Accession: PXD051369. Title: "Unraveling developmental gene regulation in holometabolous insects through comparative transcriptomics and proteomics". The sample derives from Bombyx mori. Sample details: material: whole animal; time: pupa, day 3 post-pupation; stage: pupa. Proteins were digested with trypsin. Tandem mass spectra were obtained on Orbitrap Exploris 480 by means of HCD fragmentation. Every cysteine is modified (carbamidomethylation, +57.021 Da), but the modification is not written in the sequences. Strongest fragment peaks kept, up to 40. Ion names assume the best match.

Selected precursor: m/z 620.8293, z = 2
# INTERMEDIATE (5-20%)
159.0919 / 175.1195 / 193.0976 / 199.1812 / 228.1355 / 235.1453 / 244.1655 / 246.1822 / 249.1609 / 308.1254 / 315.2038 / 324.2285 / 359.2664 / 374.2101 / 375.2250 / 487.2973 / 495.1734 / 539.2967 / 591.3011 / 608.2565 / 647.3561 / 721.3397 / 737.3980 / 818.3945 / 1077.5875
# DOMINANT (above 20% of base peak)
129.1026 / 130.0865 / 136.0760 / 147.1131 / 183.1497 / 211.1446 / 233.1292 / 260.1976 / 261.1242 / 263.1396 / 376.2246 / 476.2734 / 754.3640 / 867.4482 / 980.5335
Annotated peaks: 147.1131 y1 +K | 260.1976 y2 +L | 375.2250 y3 +D | 476.2734 y4 +T | 591.3011 y5 +D | 754.3640 y6 +Y | 867.4482 y7 +L | 980.5335 y8 +I | 1077.5875 y9 +P | 539.2967 y9 2+ | 261.1242 b2 +YP | 374.2101 b3 +I | 487.2973 b4 +L | 129.1026 y1-H2O | 130.0865 y1-NH3 | 233.1292 a2 | 183.1497 int(PI-CO) | 211.1446 int(PI) | 324.2285 int(PIL) | 495.1734 int(YDTD) | 136.0760 Y immonium
Ranking:
1) YPILYDTDLK (very high)
Molecular formula: C59H89N11O18 | Calculated monoisotopic mass: 1239.6387 Da | Precursor mass error: +4.3 ppm | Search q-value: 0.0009 | Peptide ends: one end was not made by the enzyme | Residues the ladder does not order: none